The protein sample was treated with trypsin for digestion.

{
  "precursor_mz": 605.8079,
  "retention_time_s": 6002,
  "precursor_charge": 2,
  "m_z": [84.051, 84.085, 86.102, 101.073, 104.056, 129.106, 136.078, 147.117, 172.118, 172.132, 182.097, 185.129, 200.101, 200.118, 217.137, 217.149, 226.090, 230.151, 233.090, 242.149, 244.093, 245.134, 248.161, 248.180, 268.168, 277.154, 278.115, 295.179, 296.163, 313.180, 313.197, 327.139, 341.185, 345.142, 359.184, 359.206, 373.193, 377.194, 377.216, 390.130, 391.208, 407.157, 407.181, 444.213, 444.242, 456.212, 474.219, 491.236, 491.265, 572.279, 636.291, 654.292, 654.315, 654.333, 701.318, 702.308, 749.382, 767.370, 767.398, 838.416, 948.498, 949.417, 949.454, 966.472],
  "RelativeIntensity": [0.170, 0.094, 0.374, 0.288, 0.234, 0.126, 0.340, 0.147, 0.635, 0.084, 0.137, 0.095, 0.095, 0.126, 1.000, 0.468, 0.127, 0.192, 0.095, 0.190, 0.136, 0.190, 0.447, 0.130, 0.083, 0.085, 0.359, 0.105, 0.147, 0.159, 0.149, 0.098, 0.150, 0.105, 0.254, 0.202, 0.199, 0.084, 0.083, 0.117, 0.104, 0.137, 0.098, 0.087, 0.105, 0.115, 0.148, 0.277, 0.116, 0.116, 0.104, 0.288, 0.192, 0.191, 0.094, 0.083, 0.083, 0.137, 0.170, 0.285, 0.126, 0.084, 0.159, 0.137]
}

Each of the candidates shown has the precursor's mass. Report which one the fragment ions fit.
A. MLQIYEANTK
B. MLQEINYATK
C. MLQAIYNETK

MLQAIYNETK, choice C.

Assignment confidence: secure
Annotation: Imm-Y at 136.078; a2 at 217.137; y2-H2O at 230.151; b2 at 245.134; y2 at 248.161; int(NET) at 345.142; b3 at 373.193; int(YNE) at 407.157; y4-NH3 at 474.219; y4 at 491.236; y5-H2O at 636.291; y5 at 654.315; y6-H2O at 749.382; y6 at 767.398; y7 at 838.416; y8-NH3 at 949.454; y8 at 966.472